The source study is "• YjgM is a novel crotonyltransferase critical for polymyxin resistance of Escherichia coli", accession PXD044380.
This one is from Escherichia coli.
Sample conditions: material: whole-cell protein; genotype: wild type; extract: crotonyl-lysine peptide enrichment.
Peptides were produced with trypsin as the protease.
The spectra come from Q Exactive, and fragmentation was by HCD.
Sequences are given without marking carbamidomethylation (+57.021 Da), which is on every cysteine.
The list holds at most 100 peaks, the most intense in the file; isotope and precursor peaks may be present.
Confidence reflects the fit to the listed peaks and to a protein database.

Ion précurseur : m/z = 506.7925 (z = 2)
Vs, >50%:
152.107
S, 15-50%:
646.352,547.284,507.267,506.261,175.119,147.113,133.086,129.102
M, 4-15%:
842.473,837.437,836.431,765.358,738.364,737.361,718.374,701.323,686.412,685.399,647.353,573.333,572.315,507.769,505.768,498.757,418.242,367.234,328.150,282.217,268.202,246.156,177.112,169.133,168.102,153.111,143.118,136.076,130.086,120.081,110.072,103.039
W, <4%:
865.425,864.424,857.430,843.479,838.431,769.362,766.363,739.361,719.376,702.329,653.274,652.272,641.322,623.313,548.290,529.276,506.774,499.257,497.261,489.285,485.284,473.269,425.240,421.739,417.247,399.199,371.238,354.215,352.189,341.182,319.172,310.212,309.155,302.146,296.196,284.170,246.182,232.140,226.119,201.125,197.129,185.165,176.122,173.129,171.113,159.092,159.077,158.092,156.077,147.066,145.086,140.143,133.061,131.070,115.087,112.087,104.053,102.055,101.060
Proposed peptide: GIK(+68.03)VEVSGR
Reliability: 99%
Theoretical neutral mass: 1011.5713 Da
Error: -0.8 ppm
Bonds covered: 7 of 8
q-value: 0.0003
Source protein: Small ribosomal subunit protein uS3 (rpsC, P0A7V5)
Residues: 148-156
Species: Escherichia coli
Neutral mass: 1011.570 Da
Stretches of unproven order: G1-I2
Fragment assignments:
ion	m/z
E immonium	102.06
R-17 immonium	112.09
a2	143.12
y1-17	158.09
b2	171.11
y1	175.12
y1 isotope	176.12
y2	232.14
y3-17	302.15
y3	319.17
b3	367.23
y4	418.24
y7^2+	421.74
y5-18	529.28
y5	547.28
y5 isotope	548.29
y6	646.35
y6 isotope	647.35
y7	842.47
y7 isotope	843.48